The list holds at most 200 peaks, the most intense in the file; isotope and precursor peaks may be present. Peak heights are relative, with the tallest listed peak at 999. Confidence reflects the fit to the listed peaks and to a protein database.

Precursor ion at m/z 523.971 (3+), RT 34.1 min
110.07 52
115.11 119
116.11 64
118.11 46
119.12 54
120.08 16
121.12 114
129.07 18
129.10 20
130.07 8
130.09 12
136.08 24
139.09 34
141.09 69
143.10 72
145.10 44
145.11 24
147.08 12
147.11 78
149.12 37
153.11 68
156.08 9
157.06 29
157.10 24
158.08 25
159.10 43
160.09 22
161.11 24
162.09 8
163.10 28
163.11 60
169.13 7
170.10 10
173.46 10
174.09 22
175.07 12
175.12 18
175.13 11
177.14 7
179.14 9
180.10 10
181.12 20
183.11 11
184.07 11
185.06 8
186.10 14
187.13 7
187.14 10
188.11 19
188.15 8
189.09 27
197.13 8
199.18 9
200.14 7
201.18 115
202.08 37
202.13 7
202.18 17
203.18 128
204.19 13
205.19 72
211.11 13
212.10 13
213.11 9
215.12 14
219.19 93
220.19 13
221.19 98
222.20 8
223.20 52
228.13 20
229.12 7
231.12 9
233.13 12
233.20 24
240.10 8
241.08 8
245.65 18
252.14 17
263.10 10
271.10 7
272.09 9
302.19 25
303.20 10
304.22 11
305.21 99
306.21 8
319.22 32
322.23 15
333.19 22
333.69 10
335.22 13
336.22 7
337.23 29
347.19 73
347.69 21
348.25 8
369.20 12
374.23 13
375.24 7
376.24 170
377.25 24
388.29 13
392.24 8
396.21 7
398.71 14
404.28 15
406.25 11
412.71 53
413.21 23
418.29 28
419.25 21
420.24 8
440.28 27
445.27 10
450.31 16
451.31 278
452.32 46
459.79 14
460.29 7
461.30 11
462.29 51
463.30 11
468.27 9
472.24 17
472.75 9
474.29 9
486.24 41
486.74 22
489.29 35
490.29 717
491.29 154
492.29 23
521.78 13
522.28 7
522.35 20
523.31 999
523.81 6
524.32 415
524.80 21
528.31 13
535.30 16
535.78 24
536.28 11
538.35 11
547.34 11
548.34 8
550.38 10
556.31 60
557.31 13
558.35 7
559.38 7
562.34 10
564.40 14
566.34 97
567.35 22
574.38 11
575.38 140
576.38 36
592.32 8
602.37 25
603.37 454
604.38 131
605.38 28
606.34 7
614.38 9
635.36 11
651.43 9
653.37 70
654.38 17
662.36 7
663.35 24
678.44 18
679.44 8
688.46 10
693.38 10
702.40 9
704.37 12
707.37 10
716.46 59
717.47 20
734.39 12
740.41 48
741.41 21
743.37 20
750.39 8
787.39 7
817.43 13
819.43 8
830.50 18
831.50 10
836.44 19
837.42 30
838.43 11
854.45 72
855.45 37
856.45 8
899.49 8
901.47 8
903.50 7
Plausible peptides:
#1 (+304.21)-ANLINSSDK(+304.21) (confident, 99%)
Modifications: an iTRAQ 8-plex tag on the N-terminus and an iTRAQ 8-plex tag on K9; Molecular formula: C53[13C]14H116N18[15N]2O22; Calculated monoisotopic mass: 1568.8983 Da; Bond coverage: 8 of 8; Neutral mass: 1568.891 Da
Ions assigned: {"115.11": "reporter", "116.11": "reporter", "118.11": "reporter", "119.12": "reporter", "121.12": "reporter", "174.09": "internal NS-CO", "184.07": "internal NS-H2O", "200.14": "internal NL-CO", "202.08": "internal NS", "228.13": "internal NL", "305.21": "tag ion", "306.21": "tag ion isotope", "348.25": "a(1)", "376.24": "b(1)", "377.25": "b(1) isotope", "451.31": "y(1)", "452.32": "y(1) isotope", "462.29": "a(2)", "463.30": "a(2) isotope", "490.29": "b(2)", "491.29": "b(2) isotope", "492.29": "b(2) 2nd isotope", "566.34": "y(2)", "567.35": "y(2) isotope", "575.38": "a(3)", "576.38": "a(3) isotope", "603.37": "b(3)", "604.38": "b(3) isotope", "605.38": "b(3) 2nd isotope", "635.36": "y(3)-H2O", "653.37": "y(3)", "654.38": "y(3) isotope", "688.46": "a(4)", "716.46": "b(4)", "740.41": "y(4)", "741.41": "y(4) isotope", "830.50": "b(5)", "836.44": "y(5)-H2O", "837.42": "y(5)-NH3", "838.43": "y(5)-NH3 isotope", "854.45": "y(5)", "855.45": "y(5) isotope", "856.45": "y(5) 2nd isotope"}

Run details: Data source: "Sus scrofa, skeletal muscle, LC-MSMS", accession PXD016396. Species of origin: Sus scrofa domesticus. Recorded for this sample: run type: fraction series; strain: Duroc x Landrace x Large White crossbred; material: longissimus dorsi skeletal muscle; multiplexed diets: control (1.31% lysine), lysine deficiency (0.83% lysine), lysine rescue, pooled reference; fraction: 12. Protein cleavage by trypsin. MS2 spectra: HCD, acquired on Orbitrap Fusion.